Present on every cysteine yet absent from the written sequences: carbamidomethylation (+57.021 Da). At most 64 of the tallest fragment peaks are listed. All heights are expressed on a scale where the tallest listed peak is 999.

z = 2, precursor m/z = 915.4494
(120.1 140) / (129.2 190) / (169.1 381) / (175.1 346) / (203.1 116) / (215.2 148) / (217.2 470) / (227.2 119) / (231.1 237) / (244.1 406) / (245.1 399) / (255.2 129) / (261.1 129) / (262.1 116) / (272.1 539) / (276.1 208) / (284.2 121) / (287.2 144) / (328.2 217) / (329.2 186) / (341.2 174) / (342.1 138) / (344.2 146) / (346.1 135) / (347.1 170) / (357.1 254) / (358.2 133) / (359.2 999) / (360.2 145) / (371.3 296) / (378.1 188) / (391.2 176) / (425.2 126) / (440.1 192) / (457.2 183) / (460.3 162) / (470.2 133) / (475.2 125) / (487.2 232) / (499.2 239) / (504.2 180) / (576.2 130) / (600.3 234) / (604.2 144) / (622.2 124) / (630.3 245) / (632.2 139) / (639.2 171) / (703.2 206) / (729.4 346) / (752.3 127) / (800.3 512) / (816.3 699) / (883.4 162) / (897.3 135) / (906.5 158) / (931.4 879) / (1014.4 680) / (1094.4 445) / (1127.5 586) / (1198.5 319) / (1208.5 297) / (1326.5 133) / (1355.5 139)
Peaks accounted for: 359.2 (y3), 816.3 (b8), 1014.4 (y9), 1127.5 (y10), 800.3 (y7), 244.1 (b3), 729.4 (y6), 175.1 (y1), 1198.5 (y11), 357.1 (b4), 600.3 (y5), 487.2 (y4), 703.2 (b7), 504.2 (b5), 341.2 (y3-18), 906.5 (prec-18^2), 360.2 (y3 M+1), 604.2 (a6), 632.2 (b6), 897.3 (b9-18 or y8-18), 470.2 (y4-17)
ID: GADLM[+15.9949]QALVDAELQPSR
Estimated confidence: strong
Mods: oxidation on M5 | Formula: C76H128N22O28S | Mass error: -8.0 ppm | Bonds covered: 12 of 16 | Stretches of unproven order: G1-D3, V9-D10, P15-S16

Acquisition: Proteolytic enzyme: trypsin. Data were collected on Orbitrap Fusion Lumos. Expect fragment mass errors of up to 0.5 m/z.